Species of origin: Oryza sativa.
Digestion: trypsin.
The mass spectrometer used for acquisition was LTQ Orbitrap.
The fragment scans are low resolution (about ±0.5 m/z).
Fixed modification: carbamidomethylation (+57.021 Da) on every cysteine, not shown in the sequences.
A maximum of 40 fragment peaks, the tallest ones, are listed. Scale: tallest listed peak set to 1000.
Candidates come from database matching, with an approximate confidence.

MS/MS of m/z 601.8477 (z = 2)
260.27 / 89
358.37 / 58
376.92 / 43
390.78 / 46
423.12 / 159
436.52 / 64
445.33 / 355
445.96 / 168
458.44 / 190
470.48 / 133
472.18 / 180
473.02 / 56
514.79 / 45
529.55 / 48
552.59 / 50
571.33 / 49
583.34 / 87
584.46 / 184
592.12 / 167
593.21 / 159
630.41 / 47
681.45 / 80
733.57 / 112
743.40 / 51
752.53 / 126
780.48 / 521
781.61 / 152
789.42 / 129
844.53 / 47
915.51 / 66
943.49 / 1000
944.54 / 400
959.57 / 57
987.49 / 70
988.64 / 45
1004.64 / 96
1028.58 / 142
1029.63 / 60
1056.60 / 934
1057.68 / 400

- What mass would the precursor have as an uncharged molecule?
  1201.681 Da, from (m/z − 1.00728) × 2.

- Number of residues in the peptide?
  Length: 10 residues.

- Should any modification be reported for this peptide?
  No, none to report.

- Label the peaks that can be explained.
  - y2 +IK, 260.27
- y6, 733.57
- y7^2 +R, 445.33
- y8 +D, 1004.64
- y9^2 +V, 552.59
- b4, 470.48
- b6 +PN, 681.45
- b7 +V, 780.48
- b7^2, 390.78
- b8 +Y, 943.49
- b9 +I, 1056.60
- y8-NH3, 987.49
- a7, 752.53
- a8, 915.51
- b7 iso1, 781.61
- b8 iso1, 944.54
- y8-NH3 iso1, 988.64
- b9 iso1, 1057.68

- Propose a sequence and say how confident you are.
  VVDRPNVYIK - 0.99

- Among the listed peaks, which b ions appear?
  b4, b6, b7, b8 and b9.

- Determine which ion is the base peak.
  m/z 943.49, ion b8, the first 8 residues (VVDRPNVY), charge 1+.

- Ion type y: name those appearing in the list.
  y2, y6, y7, y8 and y9.

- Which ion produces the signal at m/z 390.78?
  The ion b7^2 gives the peak at m/z 390.78; it corresponds to the first 7 residues (VVDRPNV), charge 2+.